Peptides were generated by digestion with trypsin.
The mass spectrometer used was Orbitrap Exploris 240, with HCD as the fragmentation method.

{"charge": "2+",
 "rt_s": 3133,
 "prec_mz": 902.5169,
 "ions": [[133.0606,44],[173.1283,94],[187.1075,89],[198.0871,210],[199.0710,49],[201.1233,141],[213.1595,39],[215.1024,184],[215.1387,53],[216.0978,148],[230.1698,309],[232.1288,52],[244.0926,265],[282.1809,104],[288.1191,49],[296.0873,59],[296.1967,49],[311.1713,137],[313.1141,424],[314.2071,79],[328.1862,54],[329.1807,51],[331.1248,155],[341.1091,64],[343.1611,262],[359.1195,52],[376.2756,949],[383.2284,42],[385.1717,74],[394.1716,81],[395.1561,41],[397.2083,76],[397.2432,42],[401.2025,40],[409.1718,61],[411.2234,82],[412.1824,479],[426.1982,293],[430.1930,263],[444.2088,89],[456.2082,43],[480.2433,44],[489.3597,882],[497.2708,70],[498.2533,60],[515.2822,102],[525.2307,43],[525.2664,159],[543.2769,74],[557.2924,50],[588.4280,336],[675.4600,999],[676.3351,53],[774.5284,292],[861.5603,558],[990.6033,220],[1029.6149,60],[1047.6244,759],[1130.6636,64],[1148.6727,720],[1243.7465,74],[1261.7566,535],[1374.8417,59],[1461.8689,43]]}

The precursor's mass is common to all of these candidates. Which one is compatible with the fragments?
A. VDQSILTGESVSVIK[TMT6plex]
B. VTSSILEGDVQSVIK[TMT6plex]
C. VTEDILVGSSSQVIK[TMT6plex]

It's A: VDQSILTGESVSVIK[TMT6plex].

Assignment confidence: 0.99
Peak assignments: [(376.2756, "y1"), (489.3597, "y2"), (588.4280, "y3"), (675.4600, "y4"), (774.5284, "y5"), (861.5603, "y6"), (990.6033, "y7"), (1047.6244, "y8"), (1148.6727, "y9"), (1261.7566, "y10"), (1374.8417, "y11"), (1461.8689, "y12"), (215.1024, "b2"), (343.1611, "b3"), (430.1930, "b4"), (543.2769, "b5"), (1029.6149, "y8-H2O"), (1130.6636, "y9-H2O"), (1243.7465, "y10-H2O"), (412.1824, "b4-H2O"), (525.2664, "b5-H2O"), (187.1075, "a2"), (515.2822, "a5"), (173.1283, "int. SI-CO"), (198.0871, "int. QS-H2O"), (201.1233, "int. SI"), (213.1595, "int. VI"), (215.1387, "int. LT"), (216.0978, "int. QS"), (244.0926, "int. DQ"), (288.1191, "int. TGE"), (296.1967, "int. SIL-H2O"), (311.1713, "int. QSI-H2O"), (313.1141, "int. DQS-H2O"), (314.2071, "int. SIL"), (329.1807, "int. QSI"), (331.1248, "int. DQS"), (401.2025, "int. LTGE"), (444.2088, "int. DQSI"), (230.1698, "intact tag")]